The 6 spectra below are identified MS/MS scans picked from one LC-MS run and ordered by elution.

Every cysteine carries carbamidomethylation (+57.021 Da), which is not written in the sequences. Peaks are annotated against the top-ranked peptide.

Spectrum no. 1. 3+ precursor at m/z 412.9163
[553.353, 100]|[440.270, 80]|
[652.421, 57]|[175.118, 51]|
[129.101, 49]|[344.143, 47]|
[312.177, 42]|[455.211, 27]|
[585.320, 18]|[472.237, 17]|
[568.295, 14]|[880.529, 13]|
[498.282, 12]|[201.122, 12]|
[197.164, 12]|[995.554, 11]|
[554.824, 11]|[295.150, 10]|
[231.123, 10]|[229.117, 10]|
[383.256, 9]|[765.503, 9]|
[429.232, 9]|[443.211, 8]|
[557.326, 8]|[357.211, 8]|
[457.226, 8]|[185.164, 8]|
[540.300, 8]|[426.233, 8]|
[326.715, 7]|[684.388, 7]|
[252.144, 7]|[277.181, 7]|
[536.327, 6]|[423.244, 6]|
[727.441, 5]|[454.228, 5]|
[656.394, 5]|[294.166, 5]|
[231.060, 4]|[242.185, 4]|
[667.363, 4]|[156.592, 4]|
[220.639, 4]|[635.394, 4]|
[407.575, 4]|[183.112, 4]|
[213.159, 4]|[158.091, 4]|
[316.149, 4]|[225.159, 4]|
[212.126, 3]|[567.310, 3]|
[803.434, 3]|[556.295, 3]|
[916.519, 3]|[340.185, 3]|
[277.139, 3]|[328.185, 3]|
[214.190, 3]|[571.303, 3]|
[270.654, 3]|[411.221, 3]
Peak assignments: 175.118 y1 +R, 312.177 y2 +H, 156.592 y2++, 440.270 y3 +K, 220.639 y3++, 553.353 y4 +I, 277.181 y4++, 652.421 y5 +V, 326.715 y5++, 765.503 y6 +I, 383.256 y6++, 880.529 y7 +D, 995.554 y8 +D, 498.282 y8++, 554.824 y9++ +L, 242.185 b2 +KL, 357.211 b3 +D, 472.237 b4 +D, 585.320 b5 +I, 684.388 b6 +V, 158.091 y1-NH3, 294.166 y2-H2O, 295.150 y2-NH3, 423.244 y3-NH3, 212.126 y3-NH3++, 536.327 y4-NH3, 635.394 y5-NH3, 225.159 b2-NH3, 340.185 b3-NH3, 454.228 b4-H2O, 455.211 b4-NH3, 567.310 b5-H2O, 568.295 b5-NH3, 667.363 b6-NH3, 214.190 a2, 557.326 a5, 656.394 a6, 185.164 internal-IV-CO, 201.122 internal-LD-CO, 213.159 internal-IV, 229.117 internal-LD, 231.060 internal-DD, 328.185 internal-DIV, 344.143 internal-LDD, 443.211 internal-DDIV, 457.226 internal-LDDI
Peptide: KLDDIVIKHR
Match probability: 0.99

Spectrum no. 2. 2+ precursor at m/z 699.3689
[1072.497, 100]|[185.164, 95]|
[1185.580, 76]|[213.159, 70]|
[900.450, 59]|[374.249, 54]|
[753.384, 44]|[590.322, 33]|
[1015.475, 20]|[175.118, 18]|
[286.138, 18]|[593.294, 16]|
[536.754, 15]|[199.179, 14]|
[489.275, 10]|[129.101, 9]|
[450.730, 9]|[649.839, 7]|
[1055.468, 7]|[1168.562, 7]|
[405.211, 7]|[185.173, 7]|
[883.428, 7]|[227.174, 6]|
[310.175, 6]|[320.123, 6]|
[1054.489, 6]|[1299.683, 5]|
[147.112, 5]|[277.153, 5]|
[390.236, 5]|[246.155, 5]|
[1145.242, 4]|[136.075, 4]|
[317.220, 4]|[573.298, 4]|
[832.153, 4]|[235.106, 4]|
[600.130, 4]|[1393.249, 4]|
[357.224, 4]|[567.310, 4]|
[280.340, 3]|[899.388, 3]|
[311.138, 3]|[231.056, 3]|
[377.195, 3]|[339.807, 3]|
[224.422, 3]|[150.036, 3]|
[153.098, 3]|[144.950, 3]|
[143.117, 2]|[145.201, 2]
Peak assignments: 175.118 y1 +R, 246.155 y2 +A, 374.249 y3 +K, 489.275 y4 +D, 590.322 y5 +T, 753.384 y6 +Y, 377.195 y6++, 900.450 y7 +F, 450.730 y7++, 1015.475 y8 +D, 1072.497 y9 +G, 536.754 y9++, 1185.580 y10 +L, 593.294 y10++, 649.839 y11++ +L, 213.159 b2 +VL, 357.224 y3-NH3, 573.298 y5-NH3, 883.428 y7-NH3, 1054.489 y9-H2O, 1055.468 y9-NH3, 1168.562 y10-NH3, 185.164 a2, 199.179 internal-LL-CO, 227.174 internal-LL, 286.138 internal-LGD, 311.138 internal-FY, 320.123 internal-GDF, 136.075 immonium Y
Peptide: VLLGDFYTDKAR
Match probability: 0.99

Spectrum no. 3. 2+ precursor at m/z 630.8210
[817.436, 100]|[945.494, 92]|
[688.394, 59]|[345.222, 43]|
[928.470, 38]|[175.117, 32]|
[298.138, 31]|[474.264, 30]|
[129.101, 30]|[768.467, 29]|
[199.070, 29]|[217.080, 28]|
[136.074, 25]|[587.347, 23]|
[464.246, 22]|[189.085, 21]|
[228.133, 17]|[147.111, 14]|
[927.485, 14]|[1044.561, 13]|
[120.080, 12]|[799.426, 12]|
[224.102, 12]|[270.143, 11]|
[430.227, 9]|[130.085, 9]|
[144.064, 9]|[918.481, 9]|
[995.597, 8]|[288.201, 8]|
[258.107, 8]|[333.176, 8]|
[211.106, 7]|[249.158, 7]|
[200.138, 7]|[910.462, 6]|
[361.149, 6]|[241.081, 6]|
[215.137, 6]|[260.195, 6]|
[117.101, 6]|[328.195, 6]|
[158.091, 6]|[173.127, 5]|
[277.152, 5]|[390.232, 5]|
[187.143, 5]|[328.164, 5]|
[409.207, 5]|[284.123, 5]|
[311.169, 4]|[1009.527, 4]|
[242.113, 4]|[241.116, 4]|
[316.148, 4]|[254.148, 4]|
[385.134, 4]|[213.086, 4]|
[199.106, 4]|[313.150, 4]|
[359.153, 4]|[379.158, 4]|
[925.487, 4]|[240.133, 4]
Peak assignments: 175.117 y1 +R, 288.201 y2 +L, 345.222 y3 +G, 474.264 y4 +E, 587.347 y5 +I, 688.394 y6 +T, 817.436 y7 +E, 945.494 y8 +Q, 1044.561 y9 +V, 217.080 b2 +DT, 316.148 b3 +V, 158.091 y1-NH3, 328.195 y3-NH3, 799.426 y7-H2O, 927.485 y8-H2O, 928.470 y8-NH3, 464.246 y8-H2O++, 199.070 b2-H2O, 298.138 b3-H2O, 189.085 a2, 187.143 internal-TI-CO, 200.138 internal-VQ-CO, 215.137 internal-TI, 228.133 internal-VQ, 258.107 internal-QE, 359.153 internal-QET
Peptide: DTVQETIEGLR
Match probability: 0.99

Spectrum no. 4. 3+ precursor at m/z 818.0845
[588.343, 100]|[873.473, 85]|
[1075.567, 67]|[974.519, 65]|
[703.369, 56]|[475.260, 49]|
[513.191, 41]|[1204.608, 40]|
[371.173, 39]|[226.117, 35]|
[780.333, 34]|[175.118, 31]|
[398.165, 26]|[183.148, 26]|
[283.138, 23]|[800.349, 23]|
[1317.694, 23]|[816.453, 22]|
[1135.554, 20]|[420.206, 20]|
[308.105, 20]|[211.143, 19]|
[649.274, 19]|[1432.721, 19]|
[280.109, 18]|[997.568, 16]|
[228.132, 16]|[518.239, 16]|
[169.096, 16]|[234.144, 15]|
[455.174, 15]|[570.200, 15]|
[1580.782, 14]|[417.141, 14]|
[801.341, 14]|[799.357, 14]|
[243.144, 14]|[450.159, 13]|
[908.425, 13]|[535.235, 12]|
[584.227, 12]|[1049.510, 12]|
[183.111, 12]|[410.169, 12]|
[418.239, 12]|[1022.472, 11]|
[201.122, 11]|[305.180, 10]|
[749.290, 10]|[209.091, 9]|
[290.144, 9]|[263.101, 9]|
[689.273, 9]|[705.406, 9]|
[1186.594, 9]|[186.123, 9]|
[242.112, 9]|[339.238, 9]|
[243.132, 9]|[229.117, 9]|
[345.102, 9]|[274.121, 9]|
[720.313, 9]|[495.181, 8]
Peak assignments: 175.118 y1 +R, 290.144 y2 +D, 418.239 y3 +K, 475.260 y4 +G, 588.343 y5 +I, 703.369 y6 +D, 816.453 y7 +I, 974.519 y9 +TG, 1075.567 y10 +T, 1204.608 y11 +E, 1317.694 y12 +L, 1432.721 y13 +D, 228.132 b2 +LN, 1135.554 b9, 1186.594 y11-H2O, 183.148 internal-PI-CO, 186.123 internal-GK, 201.122 internal-DL-CO, 211.143 internal-PI, 229.117 internal-DL, 243.132 internal-LE, 243.144 internal-NK, 263.101 internal-FD, 274.121 internal-IC, 280.109 internal-CF-CO, 308.105 internal-CF, 339.238 internal-KPI, 371.173 internal-PIC, 410.169 internal-FFD, 455.174 internal-CFF, 518.239 internal-PICF, 570.200 internal-CFFD, 780.333 internal-PICFFD
Peptide: LNKPICFFDLETTGIDIGKDR
Match probability: 0.99

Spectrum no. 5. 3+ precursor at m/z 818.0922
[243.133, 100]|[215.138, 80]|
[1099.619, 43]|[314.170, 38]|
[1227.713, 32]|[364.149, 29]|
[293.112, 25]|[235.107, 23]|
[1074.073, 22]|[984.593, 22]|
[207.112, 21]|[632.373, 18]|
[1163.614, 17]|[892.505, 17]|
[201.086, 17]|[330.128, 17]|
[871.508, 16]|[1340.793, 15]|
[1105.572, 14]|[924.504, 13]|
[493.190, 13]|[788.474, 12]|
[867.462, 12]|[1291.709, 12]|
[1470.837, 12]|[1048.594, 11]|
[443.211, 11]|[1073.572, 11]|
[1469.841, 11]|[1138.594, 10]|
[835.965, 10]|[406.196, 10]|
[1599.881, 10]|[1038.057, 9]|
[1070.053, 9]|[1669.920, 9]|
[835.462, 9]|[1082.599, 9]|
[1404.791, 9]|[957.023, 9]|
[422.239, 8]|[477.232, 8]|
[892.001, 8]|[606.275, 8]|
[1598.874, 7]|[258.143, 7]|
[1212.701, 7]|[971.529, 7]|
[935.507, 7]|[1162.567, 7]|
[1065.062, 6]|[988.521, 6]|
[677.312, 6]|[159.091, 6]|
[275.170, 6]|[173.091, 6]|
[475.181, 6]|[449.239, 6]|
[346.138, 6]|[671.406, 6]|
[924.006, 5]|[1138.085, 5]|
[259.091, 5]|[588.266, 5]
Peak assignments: 275.170 y2 +QK, 422.239 y3 +F, 632.373 y5 +PL, 788.474 y6 +R, 935.507 y7 +M[+15.9949], 1048.594 y8 +I, 1163.614 y9 +D, 1291.709 y10 +K, 1404.791 y11 +L, 867.462 y14++ +AEE, 924.006 y15++ +L, 988.521 y16++ +E, 1070.053 y17++ +Y, 1105.572 y18++ +A, 243.133 b2 +IE, 314.170 b3 +A, 477.232 b4 +Y, 606.275 b5 +E, 258.143 y2-NH3, 871.508 y7-CH4SO, 984.593 y8-CH4SO, 1099.619 y9-CH4SO, 1227.713 y10-CH4SO, 1340.793 y11-CH4SO, 1469.841 y12-CH4SO, 1598.874 y13-CH4SO, 1669.920 y14-CH4SO, 835.462 y14-CH4SO++, 892.001 y15-CH4SO++, 1038.057 y17-CH4SO++, 1073.572 y18-CH4SO++, 588.266 b5-H2O, 215.138 a2, 449.239 a4, 173.091 internal-EA-CO, 201.086 internal-EA, 207.112 internal-AY-CO, 235.107 internal-AY, 259.091 internal-EE, 293.112 internal-YE, 330.128 internal-AEE, 346.138 internal-EAY-H2O, 364.149 internal-EAY, 406.196 internal-YEL, 443.211 internal-ELAE, 493.190 internal-EAYE, 835.965 y14-CH4SO++ isotope, 1074.073 y18-CH4SO++ isotope, 1470.837 y12-CH4SO isotope, 1599.881 y13-CH4SO isotope
Peptide: IEAYELAEELKDIM[+15.9949]RPLFQK
Match probability: 0.99

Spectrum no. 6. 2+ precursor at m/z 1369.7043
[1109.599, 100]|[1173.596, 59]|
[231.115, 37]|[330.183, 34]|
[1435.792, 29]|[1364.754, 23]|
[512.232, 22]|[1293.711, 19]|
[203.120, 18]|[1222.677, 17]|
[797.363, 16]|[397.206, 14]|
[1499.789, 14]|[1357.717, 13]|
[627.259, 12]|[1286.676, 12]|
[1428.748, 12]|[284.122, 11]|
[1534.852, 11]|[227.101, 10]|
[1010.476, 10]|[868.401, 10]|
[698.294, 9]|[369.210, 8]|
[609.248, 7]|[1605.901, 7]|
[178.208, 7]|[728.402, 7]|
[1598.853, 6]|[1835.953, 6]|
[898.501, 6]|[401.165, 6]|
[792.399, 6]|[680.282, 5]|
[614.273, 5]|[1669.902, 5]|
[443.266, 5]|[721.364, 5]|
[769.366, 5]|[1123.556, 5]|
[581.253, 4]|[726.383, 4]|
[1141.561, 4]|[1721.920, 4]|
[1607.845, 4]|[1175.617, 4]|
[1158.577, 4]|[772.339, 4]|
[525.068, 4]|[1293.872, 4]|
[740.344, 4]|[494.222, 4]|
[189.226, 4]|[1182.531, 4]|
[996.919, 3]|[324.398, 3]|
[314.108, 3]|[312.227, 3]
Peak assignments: 721.364 y7, 792.399 y8 +A, 1173.596 y12, 1286.676 y13 +I, 1357.717 y14 +A, 1428.748 y15 +A, 1499.789 y16 +A, 1598.853 y17 +V, 1669.902 y18 +A, 231.115 b2 +MV, 330.183 b3 +V, 443.266 b4 +L, 726.383 b7 +PEG, 728.402 y8-CH4SO, 898.501 y10-CH4SO, 1109.599 y12-CH4SO, 1222.677 y13-CH4SO, 1293.711 y14-CH4SO, 1364.754 y15-CH4SO, 1435.792 y16-CH4SO, 1534.852 y17-CH4SO, 1605.901 y18-CH4SO, 1835.953 y20-CH4SO, 203.120 a2, 284.122 internal-PEG, 312.227 internal-VVL, 397.206 internal-LPEG, 401.165 internal-GIDD, 512.232 internal-PEGID, 627.259 internal-PEGIDD
Peptide: MVVLPEGIDDAVAAAIPNAVAGSAM[+15.9949]ALR
Match probability: 0.90

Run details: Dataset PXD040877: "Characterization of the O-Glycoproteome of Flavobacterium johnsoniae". Biological source: Flavobacterium johnsoniae UW101. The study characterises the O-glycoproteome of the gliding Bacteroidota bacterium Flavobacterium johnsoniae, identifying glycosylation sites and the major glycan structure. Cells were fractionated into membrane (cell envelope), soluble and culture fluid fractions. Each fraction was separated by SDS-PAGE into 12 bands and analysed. The sample: strain: UW101; material: soluble fraction; extract: SDS-PAGE gel bands, trypsin digest. Enzymatic digestion was performed using trypsin. MS instrument: Orbitrap Fusion Lumos.